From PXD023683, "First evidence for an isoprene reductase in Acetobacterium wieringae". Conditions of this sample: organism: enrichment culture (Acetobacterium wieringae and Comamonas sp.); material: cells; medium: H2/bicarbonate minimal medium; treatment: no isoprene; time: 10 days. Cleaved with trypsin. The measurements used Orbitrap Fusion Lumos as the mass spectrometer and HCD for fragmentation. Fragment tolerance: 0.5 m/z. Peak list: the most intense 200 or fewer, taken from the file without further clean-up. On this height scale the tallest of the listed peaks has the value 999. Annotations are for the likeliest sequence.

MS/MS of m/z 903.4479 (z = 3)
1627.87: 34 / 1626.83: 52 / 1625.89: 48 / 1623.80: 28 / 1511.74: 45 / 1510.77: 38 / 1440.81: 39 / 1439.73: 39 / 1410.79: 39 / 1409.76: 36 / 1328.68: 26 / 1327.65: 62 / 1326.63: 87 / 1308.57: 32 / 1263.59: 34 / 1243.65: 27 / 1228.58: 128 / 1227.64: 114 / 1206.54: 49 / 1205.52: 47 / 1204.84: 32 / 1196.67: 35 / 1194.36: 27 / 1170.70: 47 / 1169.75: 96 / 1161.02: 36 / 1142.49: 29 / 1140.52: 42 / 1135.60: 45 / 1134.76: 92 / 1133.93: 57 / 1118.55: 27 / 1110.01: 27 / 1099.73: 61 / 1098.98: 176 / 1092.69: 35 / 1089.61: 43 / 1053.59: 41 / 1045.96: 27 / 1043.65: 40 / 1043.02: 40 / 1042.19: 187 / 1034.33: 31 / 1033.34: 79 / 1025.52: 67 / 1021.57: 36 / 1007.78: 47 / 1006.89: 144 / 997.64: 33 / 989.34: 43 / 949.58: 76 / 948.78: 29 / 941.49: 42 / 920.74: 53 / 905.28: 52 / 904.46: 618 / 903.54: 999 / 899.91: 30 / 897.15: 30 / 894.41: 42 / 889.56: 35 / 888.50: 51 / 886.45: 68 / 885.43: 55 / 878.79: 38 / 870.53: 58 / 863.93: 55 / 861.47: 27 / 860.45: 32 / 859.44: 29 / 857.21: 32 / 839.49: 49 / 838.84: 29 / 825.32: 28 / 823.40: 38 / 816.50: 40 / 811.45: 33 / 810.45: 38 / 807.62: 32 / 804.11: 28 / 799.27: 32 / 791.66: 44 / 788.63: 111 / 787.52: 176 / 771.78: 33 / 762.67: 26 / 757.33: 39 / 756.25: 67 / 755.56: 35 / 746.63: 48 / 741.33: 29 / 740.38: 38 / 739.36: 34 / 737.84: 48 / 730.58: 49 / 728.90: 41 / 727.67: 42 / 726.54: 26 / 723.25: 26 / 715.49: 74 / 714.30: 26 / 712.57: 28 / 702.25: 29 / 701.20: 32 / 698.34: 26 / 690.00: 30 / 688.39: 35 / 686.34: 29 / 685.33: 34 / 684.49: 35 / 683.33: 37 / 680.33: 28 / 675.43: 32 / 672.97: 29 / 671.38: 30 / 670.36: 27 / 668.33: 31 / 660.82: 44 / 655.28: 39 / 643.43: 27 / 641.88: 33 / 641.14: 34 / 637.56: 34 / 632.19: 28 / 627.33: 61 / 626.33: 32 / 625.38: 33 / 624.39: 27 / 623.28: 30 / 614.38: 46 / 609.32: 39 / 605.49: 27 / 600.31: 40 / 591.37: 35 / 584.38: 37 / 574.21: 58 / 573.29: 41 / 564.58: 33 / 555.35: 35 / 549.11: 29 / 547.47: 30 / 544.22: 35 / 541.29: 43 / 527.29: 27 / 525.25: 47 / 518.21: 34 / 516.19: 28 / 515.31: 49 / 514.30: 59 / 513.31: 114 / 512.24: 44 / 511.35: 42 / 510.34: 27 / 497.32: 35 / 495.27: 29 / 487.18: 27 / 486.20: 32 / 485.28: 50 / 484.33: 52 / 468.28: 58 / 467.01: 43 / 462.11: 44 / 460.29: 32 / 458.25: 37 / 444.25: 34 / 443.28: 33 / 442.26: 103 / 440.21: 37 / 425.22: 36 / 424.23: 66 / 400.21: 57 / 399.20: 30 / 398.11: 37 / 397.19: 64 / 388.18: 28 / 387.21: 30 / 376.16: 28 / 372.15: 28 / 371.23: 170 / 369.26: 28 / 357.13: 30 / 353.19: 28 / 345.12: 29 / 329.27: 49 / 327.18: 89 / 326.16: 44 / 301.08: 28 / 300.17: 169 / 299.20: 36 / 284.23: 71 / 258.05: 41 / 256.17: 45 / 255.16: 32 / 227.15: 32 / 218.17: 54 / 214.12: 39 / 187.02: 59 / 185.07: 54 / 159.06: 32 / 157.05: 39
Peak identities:
* 218.17 = y2 +AK
* 591.37 = y5 +EED
* 787.52 = y7 +PV
* 888.50 = y8 +T
* 1025.52 = y9 +H
* 1140.52 = y10 +D
* 1227.64 = y11 +S
* 1326.63 = y12 +V
* 1439.73 = y13 +L
* 1510.77 = y14 +A
* 756.25 = y14^2
* 1625.89 = y15 +D
* 920.74 = y17^2 +TI
* 1006.89 = y19^2 +DG
* 1042.19 = y20^2 +A
* 1098.98 = y21^2 +L
* 1133.93 = y22^2 +A
* 1169.75 = y23^2 +A
* 187.02 = b2 +DA
* 300.17 = b3 +L
* 371.23 = b4 +A
* 442.26 = b5 +A
* 513.31 = b6 +A
* 444.25 = y4-H2O
* 573.29 = y5-H2O
* 353.19 = b4-H2O
* 424.23 = b5-H2O
* 495.27 = b6-H2O
* 159.06 = a2
* 372.15 = b4 isotope
* 443.28 = b5 isotope
* 788.63 = y7 isotope
* 889.56 = y8 isotope
* 1327.65 = y12 isotope
* 1440.81 = y13 isotope
* 1626.83 = y15 isotope
Proposed peptide: DALAAALADGTIDALVSDHTPVEEDAK
Confidence: secure, 99%
Molecular formula: C115H186N30O45 | Calculated mass: 2707.3188 Da | Precursor error: +1.1 ppm | Intensity explained: 26% | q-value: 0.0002 | Observed mass: 2707.322 Da | Residues whose order the peaks leave open: D1-A2, D9-G10, T11-I12, P21-V22, E23-D25, A26-K27